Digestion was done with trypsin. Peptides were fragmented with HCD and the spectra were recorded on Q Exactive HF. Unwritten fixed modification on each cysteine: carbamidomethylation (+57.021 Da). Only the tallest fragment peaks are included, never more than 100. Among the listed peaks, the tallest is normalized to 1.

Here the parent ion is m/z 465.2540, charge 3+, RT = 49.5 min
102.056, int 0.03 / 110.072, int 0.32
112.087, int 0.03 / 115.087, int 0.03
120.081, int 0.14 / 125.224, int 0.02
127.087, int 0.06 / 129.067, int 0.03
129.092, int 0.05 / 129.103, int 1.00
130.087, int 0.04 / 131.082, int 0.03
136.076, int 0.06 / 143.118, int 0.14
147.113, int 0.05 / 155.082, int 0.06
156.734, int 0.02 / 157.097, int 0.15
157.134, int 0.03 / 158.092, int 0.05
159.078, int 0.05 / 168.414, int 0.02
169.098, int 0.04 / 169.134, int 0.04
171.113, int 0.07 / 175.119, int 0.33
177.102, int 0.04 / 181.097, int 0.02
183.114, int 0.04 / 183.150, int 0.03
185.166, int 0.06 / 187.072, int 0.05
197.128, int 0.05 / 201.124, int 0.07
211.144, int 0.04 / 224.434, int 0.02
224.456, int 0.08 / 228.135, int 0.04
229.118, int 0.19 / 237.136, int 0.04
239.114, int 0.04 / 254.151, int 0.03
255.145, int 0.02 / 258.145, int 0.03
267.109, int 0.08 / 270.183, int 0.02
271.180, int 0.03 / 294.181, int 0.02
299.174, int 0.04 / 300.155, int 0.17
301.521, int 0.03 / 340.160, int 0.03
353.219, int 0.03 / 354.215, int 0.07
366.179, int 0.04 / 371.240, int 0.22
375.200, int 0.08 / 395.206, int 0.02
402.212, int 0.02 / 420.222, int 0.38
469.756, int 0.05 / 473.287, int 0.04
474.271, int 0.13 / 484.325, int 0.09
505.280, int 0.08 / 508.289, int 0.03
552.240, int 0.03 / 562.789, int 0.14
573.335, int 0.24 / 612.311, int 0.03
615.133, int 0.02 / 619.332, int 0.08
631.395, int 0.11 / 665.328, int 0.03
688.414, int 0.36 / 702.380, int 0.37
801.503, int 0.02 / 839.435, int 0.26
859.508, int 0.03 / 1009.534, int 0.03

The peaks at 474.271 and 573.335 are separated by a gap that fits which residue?
A residue mass of 99.068, that of valine (V), matches the observed gap of 99.064.

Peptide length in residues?
13 residues in total.

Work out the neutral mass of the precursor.
1392.740 Da, the result of (m/z minus 1.00728) times 3.

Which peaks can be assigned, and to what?
175.119 (y1 +R); 375.200 (y3 +AE); 474.271 (y4 +V); 573.335 (y5 +V); 702.380 (y6 +E); 839.435 (y7 +H); 420.222 (y7(2+)); 469.756 (y8(2+) +V); 1009.534 (y9 +A); 505.280 (y9(2+)); 562.789 (y10(2+) +D); 619.332 (y11(2+) +L); 157.097 (b2 +GV); 270.183 (b3 +L); 158.092 (y1-NH3); 402.212 (b8-H2O(2+)); 129.103 (a2); 143.118 (int. AV-CO); 159.078 (int. DA-CO); 171.113 (int. AV); 187.072 (int. DA); 201.124 (int. LD-CO); 229.118 (int. LD); 237.136 (int. VH); 239.114 (int. HE-CO); 267.109 (int. HE); 300.155 (int. LDA); 366.179 (int. VHE); 102.056 (Imm-E); 110.072 (Imm-H); 112.087 (Imm-R-NH3)

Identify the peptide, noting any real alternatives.
GVLDAVHEVVAER
Probability correct: 0.99
Also possible: none
Apparently also in the isolation window: AGIGFIPVR, charge 2, m/z 465.28; its peaks: 129.067 (b2); 299.174 (b4); 371.240 (y3); 484.325 (y4); 631.395 (y5); 688.414 (y6); 801.503 (y7)